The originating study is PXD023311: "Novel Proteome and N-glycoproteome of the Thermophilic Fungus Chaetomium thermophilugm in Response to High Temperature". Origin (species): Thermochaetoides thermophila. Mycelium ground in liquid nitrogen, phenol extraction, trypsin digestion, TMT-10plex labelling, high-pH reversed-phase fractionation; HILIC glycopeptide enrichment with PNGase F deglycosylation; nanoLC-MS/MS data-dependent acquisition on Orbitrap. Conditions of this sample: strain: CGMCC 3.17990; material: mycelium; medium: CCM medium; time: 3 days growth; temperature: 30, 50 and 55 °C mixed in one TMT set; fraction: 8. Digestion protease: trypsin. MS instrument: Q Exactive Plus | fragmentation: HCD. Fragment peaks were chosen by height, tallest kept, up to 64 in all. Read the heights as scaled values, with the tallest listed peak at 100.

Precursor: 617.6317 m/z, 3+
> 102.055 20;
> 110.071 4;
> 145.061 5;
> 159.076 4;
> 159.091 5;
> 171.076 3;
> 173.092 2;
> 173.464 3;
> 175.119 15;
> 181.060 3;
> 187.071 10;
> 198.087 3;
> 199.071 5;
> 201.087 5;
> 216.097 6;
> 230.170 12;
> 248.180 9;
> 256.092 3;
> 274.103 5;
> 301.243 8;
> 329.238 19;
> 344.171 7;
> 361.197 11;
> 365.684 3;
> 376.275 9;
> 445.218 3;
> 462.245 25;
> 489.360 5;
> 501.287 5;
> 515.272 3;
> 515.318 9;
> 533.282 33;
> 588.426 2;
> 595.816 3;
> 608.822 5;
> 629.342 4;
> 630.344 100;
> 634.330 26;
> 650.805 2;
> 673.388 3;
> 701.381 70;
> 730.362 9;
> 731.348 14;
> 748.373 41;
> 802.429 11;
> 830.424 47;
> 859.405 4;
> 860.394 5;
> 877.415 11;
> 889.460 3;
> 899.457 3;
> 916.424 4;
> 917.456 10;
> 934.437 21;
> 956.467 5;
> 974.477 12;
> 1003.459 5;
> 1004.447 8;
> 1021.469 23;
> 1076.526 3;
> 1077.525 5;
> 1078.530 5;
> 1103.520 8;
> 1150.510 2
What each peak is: 102.06 [Imm-E], 145.06 [internal SG], 159.08 [internal DA-CO], 159.09 [Imm-W], 173.09 [internal TA], 175.12 [y1+], 187.07 [internal DA], 198.09 [internal NT-H2O], 201.09 [internal AE], 216.10 [internal NT], 230.17 [intact tag], 256.09 [internal ESG-H2O], 274.10 [internal ESG], 301.24 [a1+], 329.24 [b1+], 344.17 [y2-NH3+], 361.20 [y2+], 365.68 [y6-H2O++], 445.22 [y3-NH3+], 462.25 [y3+], 515.27 [y4-H2O+], 515.32 [b2+], 533.28 [y4+], 630.34 [b3+], 634.33 [y5+], 673.39 [a4+], 701.38 [b4+], 730.36 [y6-H2O+], 731.35 [y6-NH3+], 748.37 [y6+], 802.43 [a5+], 830.42 [b5+], 859.41 [y7-H2O+], 860.39 [y7-NH3+], 877.42 [y7+], 889.46 [a6+], 916.42 [y8-H2O+], 917.46 [b6+], 934.44 [y8+], 956.47 [b7-H2O+], 974.48 [b7+], 1003.46 [y9-H2O+], 1004.45 [y9-NH3+], 1021.47 [y9+], 1103.52 [b8+], 1150.51 [y10+]
Putative peptide: (tmt)-VWDAESGENTATWR (confidence 99%)
Modifications: a TMT 6/10/11-plex tag on the N-terminus | Calculated mass: 1849.8798 Da | Precursor mass error: -3.5 ppm | Share of listed intensity explained: 89% | From protein: Putative actin cortical patch component protein (CTHT_0046070, G0S9J1)